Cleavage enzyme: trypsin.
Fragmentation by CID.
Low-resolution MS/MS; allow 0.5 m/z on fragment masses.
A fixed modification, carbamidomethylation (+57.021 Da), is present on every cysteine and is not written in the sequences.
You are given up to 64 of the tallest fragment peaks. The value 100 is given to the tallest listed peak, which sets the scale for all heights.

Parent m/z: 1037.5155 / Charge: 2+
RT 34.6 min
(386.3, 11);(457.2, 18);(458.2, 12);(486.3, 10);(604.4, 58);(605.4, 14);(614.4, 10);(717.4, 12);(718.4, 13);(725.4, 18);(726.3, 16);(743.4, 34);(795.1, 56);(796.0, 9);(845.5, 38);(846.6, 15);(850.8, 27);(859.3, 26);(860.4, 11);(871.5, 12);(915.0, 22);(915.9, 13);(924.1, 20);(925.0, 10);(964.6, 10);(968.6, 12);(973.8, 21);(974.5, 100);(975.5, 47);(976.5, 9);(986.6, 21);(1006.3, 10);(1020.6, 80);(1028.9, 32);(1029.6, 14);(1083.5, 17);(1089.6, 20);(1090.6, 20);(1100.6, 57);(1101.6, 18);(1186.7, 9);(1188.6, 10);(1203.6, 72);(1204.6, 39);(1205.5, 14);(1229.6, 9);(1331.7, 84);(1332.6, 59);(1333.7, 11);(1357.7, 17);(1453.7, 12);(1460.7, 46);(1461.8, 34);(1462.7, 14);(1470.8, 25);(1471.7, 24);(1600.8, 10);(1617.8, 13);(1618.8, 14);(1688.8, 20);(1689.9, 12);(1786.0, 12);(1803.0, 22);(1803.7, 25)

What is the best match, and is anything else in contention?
{"LNEEKEKNDEQLFANPR": "99%"}

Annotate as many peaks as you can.
974.5 = y8; 1331.7 = y11; 1203.6 = y10; 1332.6 = y11 iso1; 604.4 = y5; 1100.6 = b9; 795.1 = y13^2+; 975.5 = y8 iso1; 1460.7 = y12; 1204.6 = y10 iso1; 845.5 = y7; 1461.8 = y12 iso1; 743.4 = b6; 1028.9 = p-H2O^2+; 1470.8 = b12; 1471.7 = b12 iso1; 1803.0 = b15; 1688.8 = b14; 1089.6 = y9; 924.1 = y15^2+; 725.4 = b6-H2O; 1101.6 = b9 iso1; 457.2 = y4; 1083.5 = b9-NH3; 1357.7 = b11; 846.6 = y7 iso1; 605.4 = y5 iso1; 1618.8 = b13 iso1; 1617.8 = b13; 1689.9 = b14 iso1; 871.5 = b7; 1453.7 = b12-NH3; 717.4 = y6; 386.3 = y3; 486.3 = b4; 1600.8 = b13-NH3; 614.4 = b5; 1229.6 = b10; 1186.7 = y10-NH3

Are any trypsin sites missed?
Missed sites: 2, after K5 and K7.